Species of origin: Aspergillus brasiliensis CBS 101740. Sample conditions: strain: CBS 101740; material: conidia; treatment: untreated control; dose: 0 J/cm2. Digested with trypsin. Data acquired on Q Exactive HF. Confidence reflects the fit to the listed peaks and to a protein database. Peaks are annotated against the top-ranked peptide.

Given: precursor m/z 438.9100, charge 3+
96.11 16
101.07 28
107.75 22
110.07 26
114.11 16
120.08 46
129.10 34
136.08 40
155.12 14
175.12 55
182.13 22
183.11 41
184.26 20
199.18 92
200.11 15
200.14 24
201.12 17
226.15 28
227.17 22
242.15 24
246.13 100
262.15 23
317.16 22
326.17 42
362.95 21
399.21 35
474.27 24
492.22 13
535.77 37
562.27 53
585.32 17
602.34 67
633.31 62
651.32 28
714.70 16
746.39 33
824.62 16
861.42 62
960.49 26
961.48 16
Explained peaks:
199.18 a2
861.42 y7
633.31 y5
175.12 y1
562.27 y4
136.08 imm(Y)
535.77 y9-H2O(2+)
399.21 y3
746.39 y6
101.07 imm(Q)
960.49 y8
110.07 imm(H)
242.15 int. LQ
262.15 y2
227.17 b2
317.16 y5(2+)
200.11 y3(2+)
Suggested sequence: LLQVDLAYHSR
Confidence: very strong, 99%
Chemical formula: C59H95N17O17 | Calculated monoisotopic mass: 1313.7092 Da | Error: -0.8 ppm | Explained intensity: 50% | Cleavages seen: 9 of 10 | Protein: Carrier domain-containing protein (ASPBRDRAFT_145702, A0A1L9UYG6) | Residues the ladder does not order: none